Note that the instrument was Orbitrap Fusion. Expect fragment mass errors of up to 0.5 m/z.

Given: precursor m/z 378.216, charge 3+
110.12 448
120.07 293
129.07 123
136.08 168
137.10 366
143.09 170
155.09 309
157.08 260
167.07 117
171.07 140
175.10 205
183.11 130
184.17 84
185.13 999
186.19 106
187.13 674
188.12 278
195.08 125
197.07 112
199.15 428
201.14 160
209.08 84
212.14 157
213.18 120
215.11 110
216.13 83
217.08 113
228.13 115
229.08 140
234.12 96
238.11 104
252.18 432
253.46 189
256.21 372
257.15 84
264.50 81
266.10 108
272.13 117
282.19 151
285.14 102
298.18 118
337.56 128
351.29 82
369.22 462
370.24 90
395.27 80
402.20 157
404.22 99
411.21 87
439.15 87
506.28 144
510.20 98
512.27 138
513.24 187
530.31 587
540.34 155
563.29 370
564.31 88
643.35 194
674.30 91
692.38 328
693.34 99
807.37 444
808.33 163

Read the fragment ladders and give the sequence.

The precursor's neutral mass is 1131.626 Da, given m/z 378.216 and charge 3+.

y ions in order from the C-terminus, measured from water plus a proton (19.018):
y(n) 185.13: +166.11 = a stretch that the mass alone does not identify
y(n) 298.18: +113.05 = L/I
y(n) 369.22: +71.04 = A
y(n) 506.28: +137.06 = H
y(n) 563.29: +57.01 = G
y(n) 692.38: +129.09 = E
y(n) 807.37: +114.99 = D
Spacing between the final y ion and MH+: 325.26 = a stretch that the mass alone does not identify

Result: [325.26]DEGHAL[166.11], incomplete where a mass is shown. L stands for leucine or isoleucine, which have the same mass.

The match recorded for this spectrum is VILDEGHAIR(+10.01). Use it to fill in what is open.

325.26: VIL, 325.237 by calculation
166.11: R(+10.01), 166.109 by calculation
Peptide mass: 1131.628 Da (calculated).

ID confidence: very high, 99%
Fragment ions: 185.13 y1+; 369.22 y3+; 110.12 immonium H; 807.37 y7+; 563.29 y5+; 692.38 y6+; 808.33 y7+ isotope; 282.19 y5++; 506.28 y4+; 195.08 b2-H2O+; 298.18 y2+; 167.07 y1-H2O+; 404.22 y7++; 693.34 y6+ isotope; 370.24 y3+ isotope; 564.31 y5+ isotope